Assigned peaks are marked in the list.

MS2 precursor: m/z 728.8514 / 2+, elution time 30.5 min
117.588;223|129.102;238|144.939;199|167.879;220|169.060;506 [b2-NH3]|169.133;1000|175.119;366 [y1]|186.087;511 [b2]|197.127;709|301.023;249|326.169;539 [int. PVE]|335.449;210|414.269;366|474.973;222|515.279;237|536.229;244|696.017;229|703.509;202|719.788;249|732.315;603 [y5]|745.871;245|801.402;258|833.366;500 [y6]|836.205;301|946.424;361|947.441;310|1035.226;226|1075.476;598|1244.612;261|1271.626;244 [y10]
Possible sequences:
1. GQPVEITPHYC[Carbamidomethyl]R - strong, 90%
Modifications: carbamidomethylation on C11
Elemental formula: C63H97N19O19S
Monoisotopic mass: 1455.6929 Da
Share of listed intensity explained: 31%
Bond coverage: 4 of 11
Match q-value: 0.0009
Measured neutral mass: 1455.688 Da

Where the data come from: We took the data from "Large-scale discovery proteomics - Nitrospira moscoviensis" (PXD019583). The sample derives from Nitrospira moscoviensis. Sample details: run type: fraction series; strain: M-1; genome: NZ_CP011801.1; material: cells; medium: NOB mineral salts medium with nitrite; setting: membrane bioreactor, steady state; extract: soluble protein fraction, high pH reversed-phase fractionated; fraction: high pH fraction 3. Digestion of the proteins employed trypsin. Source instrument: Q Exactive.